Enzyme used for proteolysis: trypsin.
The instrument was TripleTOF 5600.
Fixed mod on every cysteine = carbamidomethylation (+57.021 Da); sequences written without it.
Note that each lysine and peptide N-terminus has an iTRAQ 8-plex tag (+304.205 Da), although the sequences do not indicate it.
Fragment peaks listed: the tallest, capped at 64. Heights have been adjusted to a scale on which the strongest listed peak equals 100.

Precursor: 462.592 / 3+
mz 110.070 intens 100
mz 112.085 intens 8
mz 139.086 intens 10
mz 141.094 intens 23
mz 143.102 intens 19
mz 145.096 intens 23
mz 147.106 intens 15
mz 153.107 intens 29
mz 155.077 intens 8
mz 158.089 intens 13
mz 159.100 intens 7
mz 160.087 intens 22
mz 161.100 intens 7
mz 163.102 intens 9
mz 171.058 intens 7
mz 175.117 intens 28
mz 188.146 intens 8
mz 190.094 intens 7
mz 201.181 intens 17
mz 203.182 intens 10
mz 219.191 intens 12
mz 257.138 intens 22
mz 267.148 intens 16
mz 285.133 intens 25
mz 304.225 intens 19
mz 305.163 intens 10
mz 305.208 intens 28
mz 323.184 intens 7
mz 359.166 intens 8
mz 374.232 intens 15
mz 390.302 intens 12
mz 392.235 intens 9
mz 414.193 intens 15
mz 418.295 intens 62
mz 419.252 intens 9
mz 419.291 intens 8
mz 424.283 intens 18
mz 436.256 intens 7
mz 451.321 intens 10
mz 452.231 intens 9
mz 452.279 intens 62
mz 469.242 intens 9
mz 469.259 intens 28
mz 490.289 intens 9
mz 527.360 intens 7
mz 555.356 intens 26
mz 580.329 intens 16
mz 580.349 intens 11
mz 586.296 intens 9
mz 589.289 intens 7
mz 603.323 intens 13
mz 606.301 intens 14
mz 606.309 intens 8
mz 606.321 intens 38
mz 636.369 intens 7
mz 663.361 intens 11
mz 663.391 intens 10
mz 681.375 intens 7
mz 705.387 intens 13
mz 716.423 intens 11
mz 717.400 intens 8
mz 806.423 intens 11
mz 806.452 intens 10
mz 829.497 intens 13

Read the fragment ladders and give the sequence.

In neutral form, the 3+ precursor at m/z 462.592 has a mass of 1384.754 Da.

Start at 19.018 (water plus a proton) and follow the y series from the C-terminus:
y1 175.117: +156.099 = R
y3 469.259: +294.142 = perhaps F + F
y4 606.309: +137.050 = H
y5 705.387: +99.078 = V
y6 806.423: +101.036 = T
The gap from the last y ion to the whole peptide (MH+) is 579.34, which corresponds to a gap that may be F + Q, after taking off the terminal +304.21 (this step gives no order)

Start at 1.007 (a proton) and follow the b series from the N-terminus:
b1 452.279: +451.272 = F with the terminal +304.21
b2 580.349: +128.070 = Q

What the steps support is FQTVH{294.142}R; they leave the rest open.

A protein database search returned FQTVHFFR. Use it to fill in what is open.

Gap 294.142 -> FF (294.137)
The whole peptide comes to 1384.756 Da, against 1384.754 measured.

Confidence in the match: 99%
Assignments: 110.070 = imm H, 112.085 = imm R-NH3, 158.089 = y1-NH3, 175.117 = y1, 305.163 = y2-NH3, 305.208 = intact tag, 424.283 = a1, 452.231 = y3-NH3, 452.279 = b1, 469.259 = y3, 580.349 = b2, 589.289 = y4-NH3, 606.309 = y4, 606.321 = b7(2+), 663.361 = b3-H2O, 681.375 = b3, 705.387 = y5, 806.423 = y6